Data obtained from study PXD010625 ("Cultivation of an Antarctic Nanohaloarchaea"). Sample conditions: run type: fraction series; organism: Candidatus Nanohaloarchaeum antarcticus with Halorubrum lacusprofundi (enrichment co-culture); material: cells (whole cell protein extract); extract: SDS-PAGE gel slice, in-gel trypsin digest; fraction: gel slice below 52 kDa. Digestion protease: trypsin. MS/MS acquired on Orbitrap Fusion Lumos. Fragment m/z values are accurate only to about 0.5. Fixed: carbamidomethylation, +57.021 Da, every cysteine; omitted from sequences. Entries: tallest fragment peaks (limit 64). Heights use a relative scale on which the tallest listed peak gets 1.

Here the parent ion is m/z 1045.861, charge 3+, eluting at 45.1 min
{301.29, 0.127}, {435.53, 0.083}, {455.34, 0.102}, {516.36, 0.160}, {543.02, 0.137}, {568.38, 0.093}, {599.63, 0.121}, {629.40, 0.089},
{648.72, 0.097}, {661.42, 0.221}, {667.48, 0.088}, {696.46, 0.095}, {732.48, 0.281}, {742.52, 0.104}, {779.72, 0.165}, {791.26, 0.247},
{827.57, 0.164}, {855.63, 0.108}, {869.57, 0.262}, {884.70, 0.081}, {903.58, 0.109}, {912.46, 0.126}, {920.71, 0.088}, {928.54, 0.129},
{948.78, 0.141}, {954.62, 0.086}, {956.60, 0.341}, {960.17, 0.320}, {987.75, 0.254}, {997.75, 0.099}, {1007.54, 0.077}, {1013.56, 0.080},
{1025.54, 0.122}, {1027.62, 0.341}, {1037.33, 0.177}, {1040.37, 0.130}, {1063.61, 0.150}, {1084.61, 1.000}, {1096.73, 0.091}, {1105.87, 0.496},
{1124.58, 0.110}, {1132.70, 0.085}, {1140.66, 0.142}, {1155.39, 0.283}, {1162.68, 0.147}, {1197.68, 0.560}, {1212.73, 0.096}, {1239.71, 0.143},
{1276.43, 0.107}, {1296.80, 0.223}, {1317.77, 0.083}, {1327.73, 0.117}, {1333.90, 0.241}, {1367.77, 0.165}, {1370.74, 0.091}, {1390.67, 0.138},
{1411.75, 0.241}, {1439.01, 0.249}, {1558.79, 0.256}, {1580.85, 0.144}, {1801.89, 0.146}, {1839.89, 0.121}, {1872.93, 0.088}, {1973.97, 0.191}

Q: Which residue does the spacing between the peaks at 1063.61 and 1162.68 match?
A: For a gap of 99.07, the match is valine (V), with residue mass 99.07.

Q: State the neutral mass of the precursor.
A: Subtract 1.00728 from the m/z and multiply the result by 3: 3134.561 Da.

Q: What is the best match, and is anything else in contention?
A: TGTPIDEIVHVTAGWFDVLGASHAGMQAVR
Chance of being right: 99%

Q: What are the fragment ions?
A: 1084.61 is y11, 1197.68 is y12, 1105.87 is y21²⁺, 1027.62 is y10, 956.60 is y9, 1155.39 is y22²⁺, 732.48 is y7, 869.57 is y8, 1558.79 is y15, 987.75 is y19²⁺, 1439.01 is y27²⁺, 1333.90 is y25²⁺, 1411.75 is y14, 1296.80 is y13, 661.42 is y6, 1973.97 is y19, 1037.33 is y20²⁺, 827.57 is b8, 1063.61 is b10, 1162.68 is b11, 1801.89 is y17, 1390.67 is y26²⁺, 543.02 is y11²⁺, 599.63 is y12²⁺, 1839.89 is b17, 1276.43 is y24²⁺, 455.34 is y4-H2O, 696.46 is b14²⁺ or b7-H2O, 1096.73 is y21-H2O²⁺, 1872.93 is y18, 920.71 is b17²⁺, 435.53 is y8²⁺

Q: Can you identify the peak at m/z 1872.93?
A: m/z 1872.93: y18, the last 18 residues (AGWFDVLGASHAGMQAVR), charge 1+.

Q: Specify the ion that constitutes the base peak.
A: The peak at m/z 1084.61 is assigned to y11, which represents the last 11 residues (GASHAGMQAVR), charge 1+.

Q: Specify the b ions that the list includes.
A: b8, b10, b11 and b17.